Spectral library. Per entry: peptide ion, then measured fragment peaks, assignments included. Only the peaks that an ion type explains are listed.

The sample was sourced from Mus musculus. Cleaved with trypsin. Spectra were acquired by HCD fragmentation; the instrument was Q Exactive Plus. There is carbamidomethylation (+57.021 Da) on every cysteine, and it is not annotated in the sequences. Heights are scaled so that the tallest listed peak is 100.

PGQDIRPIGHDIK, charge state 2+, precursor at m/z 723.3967
101.07:14% "imm. Q"
110.07:6% "imm. H"
129.10:20% "y1-H2O"
130.09:8% "y1-NH3"
147.11:23% "y1"
260.20:30% "y2"
283.14:8% "b3"
375.22:8% "y3"
398.16:21% "b4"
524.82:6% "y9++"
536.29:8% "b10++"
585.29:10% "b11-NH3++"
593.80:100% "b11++"
650.34:16% "b12++"
667.35:12% "b6"
714.39:12% "prec-H2O++"
714.89:13% "prec-NH3++"
779.44:7% "y7"
934.50:6% "b9"
935.53:7% "y8"
1048.62:11% "y9"
1071.57:9% "b10"
1186.59:33% "b11"
How sure: 99%